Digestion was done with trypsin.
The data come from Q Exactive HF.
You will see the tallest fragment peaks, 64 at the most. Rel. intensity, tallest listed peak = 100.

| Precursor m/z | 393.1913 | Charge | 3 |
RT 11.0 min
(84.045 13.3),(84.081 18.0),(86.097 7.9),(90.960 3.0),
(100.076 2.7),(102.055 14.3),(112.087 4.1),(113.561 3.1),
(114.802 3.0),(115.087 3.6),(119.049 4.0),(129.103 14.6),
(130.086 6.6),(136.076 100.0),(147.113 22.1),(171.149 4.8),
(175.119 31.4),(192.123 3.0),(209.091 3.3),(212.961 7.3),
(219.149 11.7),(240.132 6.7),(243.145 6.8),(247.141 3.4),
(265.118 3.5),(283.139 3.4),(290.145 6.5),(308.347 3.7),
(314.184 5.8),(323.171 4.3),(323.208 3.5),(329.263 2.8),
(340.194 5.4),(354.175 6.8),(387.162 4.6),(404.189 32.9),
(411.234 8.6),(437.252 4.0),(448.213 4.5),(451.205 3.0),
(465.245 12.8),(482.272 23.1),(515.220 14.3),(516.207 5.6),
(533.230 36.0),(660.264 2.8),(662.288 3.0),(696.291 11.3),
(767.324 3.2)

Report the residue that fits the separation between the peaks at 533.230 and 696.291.
Gap of 163.061 observed, consistent with residue mass 163.063 for tyrosine (Y).

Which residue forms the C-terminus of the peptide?
R = arginine.

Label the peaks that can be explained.
136.08 imm. Y, 533.23 y4, 404.19 y3, 175.12 y1, 482.27 b5, 84.08 imm. K-17, 102.06 imm. E, 515.22 y4-18, 84.05 imm. E-18, 465.25 b5-17, 696.29 y5, 411.23 b4, 243.15 b2, 354.18 int NPAA, 240.13 int PAA, 290.15 y2, 516.21 y4-17, 340.19 b3, 387.16 y3-17, 323.17 b6^2+, 112.09 imm. R-17, 283.14 int NPA, 767.32 y6, 113.56 b2-17^2+

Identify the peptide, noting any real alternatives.
KNPAAYENDR - confident

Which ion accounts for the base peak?
m/z 136.076: imm. Y, the immonium ion of tyrosine.